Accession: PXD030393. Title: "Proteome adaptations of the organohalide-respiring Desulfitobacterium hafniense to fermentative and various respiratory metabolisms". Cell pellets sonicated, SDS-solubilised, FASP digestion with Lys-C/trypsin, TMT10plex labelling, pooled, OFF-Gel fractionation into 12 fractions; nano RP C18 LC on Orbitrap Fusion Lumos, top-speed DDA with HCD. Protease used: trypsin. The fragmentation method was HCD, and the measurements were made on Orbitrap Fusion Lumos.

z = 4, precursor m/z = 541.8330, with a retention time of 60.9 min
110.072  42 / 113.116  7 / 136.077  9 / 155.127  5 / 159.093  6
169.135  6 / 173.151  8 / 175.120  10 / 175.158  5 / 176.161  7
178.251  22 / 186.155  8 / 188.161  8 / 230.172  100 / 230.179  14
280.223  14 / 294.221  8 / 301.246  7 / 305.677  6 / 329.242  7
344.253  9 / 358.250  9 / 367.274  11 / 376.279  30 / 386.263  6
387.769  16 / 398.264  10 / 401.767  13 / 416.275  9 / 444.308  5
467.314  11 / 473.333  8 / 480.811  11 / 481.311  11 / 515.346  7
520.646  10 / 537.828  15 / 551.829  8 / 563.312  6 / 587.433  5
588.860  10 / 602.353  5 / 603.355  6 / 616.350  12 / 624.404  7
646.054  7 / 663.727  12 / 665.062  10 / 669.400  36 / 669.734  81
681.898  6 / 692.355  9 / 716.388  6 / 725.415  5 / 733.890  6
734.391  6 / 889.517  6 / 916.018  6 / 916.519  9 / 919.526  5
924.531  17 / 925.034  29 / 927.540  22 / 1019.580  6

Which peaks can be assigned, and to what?
159.093: W immonium
230.172: cleaved tag
294.221: b(1)++
358.250: b(2)++
367.274: y(2)++
376.279: y(1)
401.767: b(3)++
467.314: y(4)++
551.829: b(5)++
587.433: b(1)
588.860: y(6)++
616.350: b(6)++
681.898: y(7)++
716.388: b(8)++
725.415: y(8)++

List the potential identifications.
(tmt)-K(tmt)QSWNEAEK(tmt)K(tmt) - high, 99%

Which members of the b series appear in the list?
b1, b2, b3, b5, b6 and b8.

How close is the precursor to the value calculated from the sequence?
The calculated value is m/z 541.8279, and the resulting error is +9.5 ppm.

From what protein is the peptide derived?
ATP-dependent endonuclease of the OLD family-like protein (Dhaf_4449, B8FVQ2), residues 115 to 124.